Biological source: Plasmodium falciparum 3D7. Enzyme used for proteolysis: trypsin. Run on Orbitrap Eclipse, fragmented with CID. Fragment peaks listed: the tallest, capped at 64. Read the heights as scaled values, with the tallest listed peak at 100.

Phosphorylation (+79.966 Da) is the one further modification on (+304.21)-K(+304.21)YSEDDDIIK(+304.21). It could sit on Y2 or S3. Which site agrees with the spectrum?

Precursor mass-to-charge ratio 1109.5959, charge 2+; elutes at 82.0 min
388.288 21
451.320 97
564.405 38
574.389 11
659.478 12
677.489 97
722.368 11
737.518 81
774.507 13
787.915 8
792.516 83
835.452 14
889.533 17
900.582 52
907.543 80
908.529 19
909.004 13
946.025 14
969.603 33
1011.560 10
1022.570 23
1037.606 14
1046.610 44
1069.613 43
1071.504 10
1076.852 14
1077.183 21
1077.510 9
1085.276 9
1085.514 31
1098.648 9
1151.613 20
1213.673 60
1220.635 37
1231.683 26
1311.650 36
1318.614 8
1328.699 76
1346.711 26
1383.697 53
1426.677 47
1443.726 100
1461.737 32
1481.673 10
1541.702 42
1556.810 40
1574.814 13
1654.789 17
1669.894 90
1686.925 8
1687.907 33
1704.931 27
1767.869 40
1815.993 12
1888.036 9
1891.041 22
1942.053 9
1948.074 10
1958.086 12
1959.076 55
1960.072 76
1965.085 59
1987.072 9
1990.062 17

The ion evidence from b2 at 900.582 and y8 at 1318.614 matches a modified S3 and not a modification on Y2. The peptide is (+304.21)-K(+304.21)YS(+79.97)EDDDIIK(+304.21), with the modification on S3.

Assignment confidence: very high, 99%
Ions assigned: 451.320 -> y1; 564.405 -> y2; 659.478 -> y3-H2O; 677.489 -> y3; 722.368 -> b7-H3PO4++; 737.518 -> b1; 774.507 -> y4-H2O; 792.516 -> y4; 835.452 -> b9-H3PO4++; 889.533 -> y5-H2O; 900.582 -> b2; 907.543 -> y5; 969.603 -> b3-H3PO4; 1022.570 -> y6; 1098.648 -> b4-H3PO4; 1151.613 -> y7; 1213.673 -> b5-H3PO4; 1220.635 -> y8-H3PO4; 1311.650 -> b5; 1318.614 -> y8; 1328.699 -> b6-H3PO4; 1383.697 -> y9-H3PO4; 1426.677 -> b6; 1443.726 -> b7-H3PO4; 1481.673 -> y9; 1541.702 -> b7; 1556.810 -> b8-H3PO4; 1654.789 -> b8; 1669.894 -> b9-H3PO4; 1767.869 -> b9